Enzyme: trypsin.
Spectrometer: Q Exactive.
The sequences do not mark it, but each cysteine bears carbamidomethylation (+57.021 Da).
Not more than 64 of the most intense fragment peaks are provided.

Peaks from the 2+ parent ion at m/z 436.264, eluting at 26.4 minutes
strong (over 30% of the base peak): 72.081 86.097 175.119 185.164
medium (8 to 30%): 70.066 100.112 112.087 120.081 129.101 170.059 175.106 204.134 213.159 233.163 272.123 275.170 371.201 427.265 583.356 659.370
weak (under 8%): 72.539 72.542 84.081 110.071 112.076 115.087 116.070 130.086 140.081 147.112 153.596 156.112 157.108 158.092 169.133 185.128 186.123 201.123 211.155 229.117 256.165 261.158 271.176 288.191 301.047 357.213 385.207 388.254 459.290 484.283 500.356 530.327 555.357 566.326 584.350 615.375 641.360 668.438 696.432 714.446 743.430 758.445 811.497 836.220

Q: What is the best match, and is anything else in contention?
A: LVEAALAGK (confident)

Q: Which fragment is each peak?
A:
- 72.081: V immonium
- 84.081: K-17 immonium
- 86.097: L/I immonium
- 129.101: y1-18
- 130.086: y1-17
- 147.112: y1
- 185.128: internal-AL
- 185.164: a2
- 186.123: y2-18
- 201.123: internal-VE-28
- 204.134: y2
- 213.159: b2
- 229.117: internal-VE
- 256.165: internal-AAL
- 272.123: internal-EAA
- 275.170: y3
- 385.207: internal-EAAL
- 388.254: y4
- 459.290: y5
- 530.327: y6
- 641.360: y7-18
- 659.370: y7
- 758.445: y8
Probable co-eluting peptide: RVDLVLR/2 at m/z 435.78, with y1 175.119, b3 371.201, b4 484.283, y4 500.356, b5 583.356, y6 714.446